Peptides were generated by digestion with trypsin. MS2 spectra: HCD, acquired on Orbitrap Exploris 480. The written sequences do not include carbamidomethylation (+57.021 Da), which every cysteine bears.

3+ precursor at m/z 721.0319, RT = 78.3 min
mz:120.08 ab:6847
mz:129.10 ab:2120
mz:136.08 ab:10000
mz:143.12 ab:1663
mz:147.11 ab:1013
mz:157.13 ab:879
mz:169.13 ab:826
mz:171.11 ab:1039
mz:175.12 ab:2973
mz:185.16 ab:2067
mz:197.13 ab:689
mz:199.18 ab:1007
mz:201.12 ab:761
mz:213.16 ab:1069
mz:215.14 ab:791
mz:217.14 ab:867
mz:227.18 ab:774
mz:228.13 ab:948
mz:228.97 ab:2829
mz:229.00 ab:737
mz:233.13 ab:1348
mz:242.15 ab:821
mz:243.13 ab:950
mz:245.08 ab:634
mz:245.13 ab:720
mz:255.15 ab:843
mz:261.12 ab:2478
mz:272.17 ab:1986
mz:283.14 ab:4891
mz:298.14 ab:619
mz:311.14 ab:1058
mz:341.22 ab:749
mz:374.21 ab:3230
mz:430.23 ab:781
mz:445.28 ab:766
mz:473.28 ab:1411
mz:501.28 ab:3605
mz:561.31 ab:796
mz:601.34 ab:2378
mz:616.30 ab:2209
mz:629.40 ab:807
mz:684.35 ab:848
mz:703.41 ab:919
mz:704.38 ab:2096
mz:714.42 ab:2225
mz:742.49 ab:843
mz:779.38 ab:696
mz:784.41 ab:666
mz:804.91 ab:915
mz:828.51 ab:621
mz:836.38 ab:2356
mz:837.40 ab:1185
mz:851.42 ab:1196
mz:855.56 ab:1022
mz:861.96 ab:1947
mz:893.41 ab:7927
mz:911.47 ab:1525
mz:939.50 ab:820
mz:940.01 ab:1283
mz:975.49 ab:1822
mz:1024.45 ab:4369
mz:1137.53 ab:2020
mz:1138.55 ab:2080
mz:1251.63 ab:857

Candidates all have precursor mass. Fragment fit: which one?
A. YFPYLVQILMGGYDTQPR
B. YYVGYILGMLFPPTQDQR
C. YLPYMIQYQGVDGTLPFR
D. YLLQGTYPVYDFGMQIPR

A
Matched b and y fragment ions: 11 for A, 1 for B, 2 for C and 2 for D.

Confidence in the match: 99%
Fragment matches: 120.08 = imm(F), 136.08 = imm(Y), 175.12 = y1, 185.16 = internal LV-28, 199.18 = internal IL-28, 213.16 = internal LV, 227.18 = internal IL, 228.13 = internal VQ, 233.13 = internal PY-28, 242.15 = internal QI, 245.13 = internal FP, 255.15 = y2-17, 261.12 = internal PY, 272.17 = y2, 283.14 = a2, 311.14 = b2, 341.22 = internal LVQ, 374.21 = internal PYL, 473.28 = internal PYLV, 501.28 = y4, 601.34 = internal PYLVQ, 616.30 = y5, 684.35 = b5, 714.42 = internal PYLVQI, 836.38 = y7, 893.41 = y8, 911.47 = b7, 1024.45 = y9, 1137.53 = y10